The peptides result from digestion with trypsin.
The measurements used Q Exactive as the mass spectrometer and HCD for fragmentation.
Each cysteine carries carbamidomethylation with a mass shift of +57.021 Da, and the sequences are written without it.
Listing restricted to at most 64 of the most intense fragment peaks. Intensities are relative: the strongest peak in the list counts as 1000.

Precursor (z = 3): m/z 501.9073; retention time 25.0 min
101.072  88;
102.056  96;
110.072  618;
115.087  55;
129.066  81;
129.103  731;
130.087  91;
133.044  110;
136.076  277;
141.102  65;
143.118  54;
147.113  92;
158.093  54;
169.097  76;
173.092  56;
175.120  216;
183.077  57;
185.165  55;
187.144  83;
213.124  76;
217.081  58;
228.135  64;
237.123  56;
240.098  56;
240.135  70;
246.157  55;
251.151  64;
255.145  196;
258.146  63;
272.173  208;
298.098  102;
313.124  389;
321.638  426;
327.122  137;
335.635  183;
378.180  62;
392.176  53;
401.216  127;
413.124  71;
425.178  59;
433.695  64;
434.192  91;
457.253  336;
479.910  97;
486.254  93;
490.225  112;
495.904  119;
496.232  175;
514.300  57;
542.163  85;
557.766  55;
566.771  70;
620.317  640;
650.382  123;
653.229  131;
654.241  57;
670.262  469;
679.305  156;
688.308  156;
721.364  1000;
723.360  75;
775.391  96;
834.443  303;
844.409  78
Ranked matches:
* KEDCHLTYGQPR (almost certain)
Modifications: only the fixed ones | Theoretical neutral mass: 1502.6936 Da | Share of listed intensity explained: 63% | Peptide ends: one end was not made by the enzyme | Stretches of unproven order: D3-C4, G9-Q10
Matched peaks: 175.120: y(1); 272.173: y(2); 457.253: y(4); 620.317: y(5); 721.364: y(6); 834.443: y(7); 486.254: y(8)^2; 688.308: y(11)^2; 258.146: b(2); 670.262: b(5); 335.635: b(5)^2; 392.176: b(6)^2; 158.093: y(1)-NH3; 255.145: y(2)-NH3; 557.766: y(9)-NH3^2; 679.305: y(11)-H2O^2; 240.135: b(2)-H2O; 653.229: b(5)-NH3; 327.122: b(5)-NH3^2; 433.695: b(7)-H2O^2; 434.192: b(7)-NH3^2; 495.904: prec-H2O^3; 496.232: prec-NH3^3; 251.151: int(HL); 298.098: int(CH); 413.124: int(DCH); 101.072: imm Q; 102.056: imm E; 110.072: imm H; 133.044: imm C(cam); 136.076: imm Y